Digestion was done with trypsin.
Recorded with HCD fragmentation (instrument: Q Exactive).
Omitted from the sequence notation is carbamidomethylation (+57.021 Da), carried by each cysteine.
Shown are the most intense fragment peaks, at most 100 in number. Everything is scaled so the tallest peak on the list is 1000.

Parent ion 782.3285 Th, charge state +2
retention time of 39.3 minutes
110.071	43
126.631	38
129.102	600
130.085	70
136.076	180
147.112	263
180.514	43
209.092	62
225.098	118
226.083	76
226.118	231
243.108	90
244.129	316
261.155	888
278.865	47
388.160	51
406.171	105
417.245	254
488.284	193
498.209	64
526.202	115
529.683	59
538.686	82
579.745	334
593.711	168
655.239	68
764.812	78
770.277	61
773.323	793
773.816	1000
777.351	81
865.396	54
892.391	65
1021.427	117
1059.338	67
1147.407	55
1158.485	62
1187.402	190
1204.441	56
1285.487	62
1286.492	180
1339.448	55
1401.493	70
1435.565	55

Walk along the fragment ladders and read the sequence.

The precursor ion (m/z 782.3285, charge 2+) has a neutral mass of 1562.642 Da.

y series, C-terminal end first, starting from the mass of water plus a proton (19.018):
y1 147.112: +128.094 = K
y2 261.155: +114.043 = N
y? 417.245: +156.090 = tentatively R, or G + V, order unknown
y? 488.284: +71.039 = A
y? 777.351: +289.067 = tentatively C(+57.02) + E, order unknown
y? 892.391: +115.040 = D
y? 1021.427: +129.036 = E
y? 1158.485: +137.058 = H
Gap between the last y ion and the whole peptide (MH+): 405.16 = a gap, left open

b ladder as read from the N-terminus, with a proton (1.007) as the base:
b2 243.108: +242.101 = tentatively N + Q, order unknown
b3 406.171: +163.063 = Y
b? 1147.407: +741.236 = a gap, left open
b? 1204.441: +57.034 = G
Remaining mass between the last b ion and MH+ - H2O: 341.20 = a gap, left open

Across the two ladders, b 1204.441 to the complement of y 261.155: 99.06 = V

Together the steps give <242.101>YHED<289.067>AGVNK, with each open stretch written as its mass.

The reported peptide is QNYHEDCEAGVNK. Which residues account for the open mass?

Gap 242.101 -> QN (242.102)
Gap 289.067 -> C[Carbamidomethyl]E (289.073)
Calculated mass 1562.642 Da; observed 1562.642 Da.

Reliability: 99%
Ions assigned:
110.071 → imm. H
129.102 → y1-H2O
130.085 → y1-NH3
136.076 → imm. Y
147.112 → y1
225.098 → b2-H2O
226.083 → b2-NH3
243.108 → b2
244.129 → y2-NH3
261.155 → y2
388.160 → b3-H2O
406.171 → b3
417.245 → y4
488.284 → y5
526.202 → b4-NH3
529.683 → b8-H2O^2+
538.686 → b8^2+
579.745 → y10^2+
593.711 → b10-H2O^2+
655.239 → b5-NH3
770.277 → b6-NH3
773.323 → precursor-H2O^2+
773.816 → precursor-NH3^2+
777.351 → y7
892.391 → y8
1021.427 → y9
1059.338 → b8-NH3
1147.407 → b9
1158.485 → y10
1187.402 → b10-NH3
1204.441 → b10
1285.487 → b11-H2O
1286.492 → b11-NH3
1435.565 → y12